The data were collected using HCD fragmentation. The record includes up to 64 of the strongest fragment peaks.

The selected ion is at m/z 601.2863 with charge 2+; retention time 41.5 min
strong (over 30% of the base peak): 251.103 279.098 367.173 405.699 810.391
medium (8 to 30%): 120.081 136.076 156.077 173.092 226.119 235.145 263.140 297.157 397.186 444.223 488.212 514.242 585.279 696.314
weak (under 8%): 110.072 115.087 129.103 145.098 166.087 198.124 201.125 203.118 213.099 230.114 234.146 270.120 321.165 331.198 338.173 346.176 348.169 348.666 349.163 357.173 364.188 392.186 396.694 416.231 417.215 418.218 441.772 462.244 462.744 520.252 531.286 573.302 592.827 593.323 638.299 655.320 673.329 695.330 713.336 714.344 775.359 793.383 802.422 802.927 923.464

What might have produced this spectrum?
DYIPQAFPGGH [0.99]

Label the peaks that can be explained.
367.17 = y4, 251.10 = a2, 405.70 = y8++, 279.10 = b2, 810.39 = y8, 226.12 = PQ internal, 514.24 = y5, 156.08 = y1, 585.28 = y6, 136.08 = Y immonium, 297.16 = PQA internal, 444.22 = PQAF internal, 120.08 = F immonium, 397.19 = y8-NH3++, 696.31 = y7-NH3, 110.07 = H immonium, 364.19 = a3, 213.10 = y2, 198.12 = PQ-CO internal, 349.16 = y4-H2O, 270.12 = y3, 713.34 = y7, 392.19 = b3, 357.17 = y7++, 462.24 = y9++

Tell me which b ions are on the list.
b2 and b3.

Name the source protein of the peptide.
DNA ligase 3 (LIG3, P49916), residues 543 to 553.

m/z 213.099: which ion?
m/z 213.099 is assigned as y2, that is, the last 2 residues (GH), charge 1+.

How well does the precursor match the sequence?
That is an error of +1.4 ppm, since the calculated m/z is 601.2855.